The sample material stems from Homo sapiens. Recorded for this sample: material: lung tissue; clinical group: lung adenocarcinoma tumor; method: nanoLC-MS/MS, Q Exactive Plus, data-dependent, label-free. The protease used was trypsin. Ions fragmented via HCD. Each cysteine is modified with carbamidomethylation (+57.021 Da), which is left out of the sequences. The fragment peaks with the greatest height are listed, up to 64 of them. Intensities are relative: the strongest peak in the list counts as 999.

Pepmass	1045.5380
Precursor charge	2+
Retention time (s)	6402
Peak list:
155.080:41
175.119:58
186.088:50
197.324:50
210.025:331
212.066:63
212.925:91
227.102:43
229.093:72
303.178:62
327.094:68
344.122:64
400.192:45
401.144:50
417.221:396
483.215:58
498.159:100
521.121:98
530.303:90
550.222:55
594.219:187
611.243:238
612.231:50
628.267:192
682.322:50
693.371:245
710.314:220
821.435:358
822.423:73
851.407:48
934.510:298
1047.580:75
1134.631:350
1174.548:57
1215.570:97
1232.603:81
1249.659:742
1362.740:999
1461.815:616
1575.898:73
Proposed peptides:
* NNDGNLVIDSLLQYINQR isolated at M+1, 90%
Mods: none
Chemical formula: C89H145N27O31
Monoisotopic mass: 2088.0600 Da
From protein: Mesoderm-specific transcript homolog protein (MEST, Q5EB52)
Protein's organism: Homo sapiens
Precursor neutral mass: 2089.061 Da (M+1 peak)
Order not shown by the fragments: N5-L6
Annotated peaks: y1 = 175.119; y2 = 303.178; y3 = 417.221; y4 = 530.303; y5 = 693.371; y6 = 821.435; y7 = 934.510; y8 = 1047.580; y9 = 1134.631; y10 = 1249.659; y11 = 1362.740; y12 = 1461.815; b2 = 229.093; b3 = 344.122; b4 = 401.144; b6 = 628.267; y3-NH3 = 400.192; b2-NH3 = 212.066; b3-NH3 = 327.094; b5-NH3 = 498.159; b6-NH3 = 611.243; b7-NH3 = 710.314; b8-H2O = 822.423